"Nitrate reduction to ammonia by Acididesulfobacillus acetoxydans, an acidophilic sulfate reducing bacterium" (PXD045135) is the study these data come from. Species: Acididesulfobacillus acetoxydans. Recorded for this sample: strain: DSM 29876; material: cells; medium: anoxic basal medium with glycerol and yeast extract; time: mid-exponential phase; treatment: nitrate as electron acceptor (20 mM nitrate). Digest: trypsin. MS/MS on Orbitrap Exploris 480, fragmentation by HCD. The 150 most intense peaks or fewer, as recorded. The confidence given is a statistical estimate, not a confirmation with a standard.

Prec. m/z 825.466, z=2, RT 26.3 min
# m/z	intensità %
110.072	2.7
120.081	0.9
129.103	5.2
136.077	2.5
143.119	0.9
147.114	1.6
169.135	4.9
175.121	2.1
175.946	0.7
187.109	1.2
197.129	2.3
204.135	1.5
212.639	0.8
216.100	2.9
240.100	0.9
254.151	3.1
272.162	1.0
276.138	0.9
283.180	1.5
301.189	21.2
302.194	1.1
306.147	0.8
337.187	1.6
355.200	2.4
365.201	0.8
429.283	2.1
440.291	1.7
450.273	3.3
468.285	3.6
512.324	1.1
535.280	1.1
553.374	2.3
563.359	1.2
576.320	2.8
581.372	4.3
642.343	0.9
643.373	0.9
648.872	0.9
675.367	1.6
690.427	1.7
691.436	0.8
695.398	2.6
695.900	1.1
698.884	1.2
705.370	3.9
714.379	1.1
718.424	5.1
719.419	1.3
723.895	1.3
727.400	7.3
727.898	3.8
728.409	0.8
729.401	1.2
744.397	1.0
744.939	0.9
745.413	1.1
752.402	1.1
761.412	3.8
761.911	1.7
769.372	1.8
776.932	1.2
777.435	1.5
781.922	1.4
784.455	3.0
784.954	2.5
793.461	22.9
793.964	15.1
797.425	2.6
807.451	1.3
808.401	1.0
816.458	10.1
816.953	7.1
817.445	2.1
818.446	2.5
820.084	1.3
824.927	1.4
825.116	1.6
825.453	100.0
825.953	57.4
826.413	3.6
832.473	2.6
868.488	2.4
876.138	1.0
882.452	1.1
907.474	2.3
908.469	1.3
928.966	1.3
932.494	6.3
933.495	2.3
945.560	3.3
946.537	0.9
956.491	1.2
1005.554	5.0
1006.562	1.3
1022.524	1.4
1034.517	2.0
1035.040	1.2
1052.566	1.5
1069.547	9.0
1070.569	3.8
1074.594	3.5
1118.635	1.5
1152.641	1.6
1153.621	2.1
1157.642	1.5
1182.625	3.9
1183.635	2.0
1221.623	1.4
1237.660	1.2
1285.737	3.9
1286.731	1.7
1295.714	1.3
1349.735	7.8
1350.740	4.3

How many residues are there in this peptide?
It has 15 residues.

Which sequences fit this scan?
PVGTLLHNIEM(+15.99)KPGK
Probability correct: 99%

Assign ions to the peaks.
147.114 y1 +K, 204.135 y2 +G, 301.189 y3 +P, 429.283 y4 +K, 576.320 y5 +M(+15.99), 705.370 y6 +E, 818.446 y7 +I, 932.494 y8 +N, 1069.547 y9 +H, 535.280 y9^2, 1182.625 y10 +L, 1295.714 y11 +L, 698.884 y12^2 +T, 727.400 y13^2 +G, 776.932 y14^2 +V, 197.129 b2 +PV, 254.151 b3 +G, 355.200 b4 +T, 468.285 b5 +L, 581.372 b6 +L, 718.424 b7 +H, 832.473 b8 +N, 945.560 b9 +I, 1074.594 b10 +E, 1221.623 b11 +M(+15.99), 1349.735 b12 +K, 675.367 b12^2, 723.895 b13^2 +P, 752.402 b14^2 +G, 129.103 y1-18, 187.109 y2-17, 283.180 y3-18, 512.324 y5-64, 868.488 y8-64, 1005.554 y9-64, 1118.635 y10-64, 695.398 y13-64^2, 744.939 y14-64^2, 337.187 b4-18, 450.273 b5-18, 563.359 b6-18, 1157.642 b11-64, 1285.737 b12-64, 169.135 a2, 440.291 a5, 553.374 a6, 793.461 p-64^2, 816.458 p-18^2, 272.162 int(GTL), 276.138 int(M(+15.99)K), 110.072 immonium H, 302.194 y3+i, 695.900 y13-64^2+i, 727.898 y13^2+i, 777.435 y14^2+i, 793.964 p-64^2+i, 816.953 p-18^2+i, 933.495 y8+i, 1006.562 y9-64+i, 1183.635 y10+i, 1286.731 b12-64+i, 1350.740 b12+i

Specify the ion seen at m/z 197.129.
The peak at m/z 197.129 is assigned to b2, which represents the first 2 residues (PV), charge 1+.

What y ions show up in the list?
y1, y2, y3, y4, y5, y6, y7, y8, y9, y10, y11, y12, y13 and y14.